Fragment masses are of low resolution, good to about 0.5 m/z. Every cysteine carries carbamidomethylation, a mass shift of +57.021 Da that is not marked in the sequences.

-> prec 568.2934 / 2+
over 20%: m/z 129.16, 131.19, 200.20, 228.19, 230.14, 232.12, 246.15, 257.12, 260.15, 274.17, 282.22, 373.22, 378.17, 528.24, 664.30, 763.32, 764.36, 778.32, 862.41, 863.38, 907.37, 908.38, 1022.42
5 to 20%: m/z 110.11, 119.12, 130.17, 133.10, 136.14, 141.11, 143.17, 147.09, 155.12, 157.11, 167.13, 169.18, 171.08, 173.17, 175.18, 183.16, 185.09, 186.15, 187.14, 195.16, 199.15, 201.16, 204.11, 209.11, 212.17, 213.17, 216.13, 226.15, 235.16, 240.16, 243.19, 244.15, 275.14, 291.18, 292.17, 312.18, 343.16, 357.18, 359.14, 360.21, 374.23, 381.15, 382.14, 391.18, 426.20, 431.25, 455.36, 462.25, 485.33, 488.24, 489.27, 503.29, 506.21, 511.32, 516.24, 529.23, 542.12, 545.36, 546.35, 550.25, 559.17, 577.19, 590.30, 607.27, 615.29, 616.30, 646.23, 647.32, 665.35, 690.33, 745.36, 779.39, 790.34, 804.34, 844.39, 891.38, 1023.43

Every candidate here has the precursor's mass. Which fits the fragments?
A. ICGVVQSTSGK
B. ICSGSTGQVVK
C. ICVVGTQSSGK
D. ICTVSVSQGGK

Result: C, ICVVGTQSSGK.

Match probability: 99%
Labelled peaks: 147.09 [y1], 204.11 [y2], 291.18 [y3], 378.17 [y4], 506.21 [y5], 607.27 [y6], 664.30 [y7], 763.32 [y8], 862.41 [y9], 1022.42 [y10], 274.17 [b2], 373.22 [b3], 129.16 [y1-H2O], 488.24 [y5-H2O], 590.30 [y6-NH3], 745.36 [y8-H2O], 844.39 [y9-H2O], 246.15 [a2], 559.17 [precursor-H2O^2+], 374.23 [b3 M+1], 665.35 [y7 M+1], 764.36 [y8 M+1], 863.38 [y9 M+1], 1023.43 [y10 M+1]